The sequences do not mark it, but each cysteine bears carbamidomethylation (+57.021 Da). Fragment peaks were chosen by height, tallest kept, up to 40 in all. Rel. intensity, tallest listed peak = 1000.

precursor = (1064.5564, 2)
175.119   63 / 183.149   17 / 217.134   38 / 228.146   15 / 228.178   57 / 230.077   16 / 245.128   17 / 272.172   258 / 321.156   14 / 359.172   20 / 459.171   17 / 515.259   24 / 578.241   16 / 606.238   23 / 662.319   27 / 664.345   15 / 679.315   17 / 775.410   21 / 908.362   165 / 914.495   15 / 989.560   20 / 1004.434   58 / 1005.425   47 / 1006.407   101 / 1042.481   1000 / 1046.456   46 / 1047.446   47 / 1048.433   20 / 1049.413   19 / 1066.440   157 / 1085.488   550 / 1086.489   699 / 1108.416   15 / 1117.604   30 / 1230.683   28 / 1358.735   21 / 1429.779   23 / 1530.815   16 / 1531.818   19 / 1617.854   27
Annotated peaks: [(175.119, "y1 +R"), (272.172, "y2 +P"), (515.259, "y5 +GAD"), (662.319, "y6 +F"), (775.410, "y7 +L"), (989.560, "y9 +TL"), (1117.604, "y10 +Q"), (1230.683, "y11 +L"), (1358.735, "y12 +Q"), (1429.779, "y13 +A"), (1530.815, "y14 +T"), (1617.854, "y15 +S"), (914.495, "y17²⁺ +PL"), (230.077, "b3 +GDG"), (1531.818, "y14 isotope")]
Best match: GDGAPLSTAQLQTLLFGADPR
Match confidence: 0.99
Modified residues: none
Elemental formula: C93H150N26O31
Calculated monoisotopic mass: 2127.0960 Da
Precursor error: +1.0 ppm
Explained intensity: 16%
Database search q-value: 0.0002
Neutral mass: 2127.098 Da

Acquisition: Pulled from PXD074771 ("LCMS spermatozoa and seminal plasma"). The sample originates from Equus caballus. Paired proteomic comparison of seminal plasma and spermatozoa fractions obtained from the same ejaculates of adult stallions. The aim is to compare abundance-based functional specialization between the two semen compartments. The digestion used trypsin. Spectra were acquired by HCD fragmentation; the instrument was Q Exactive HF.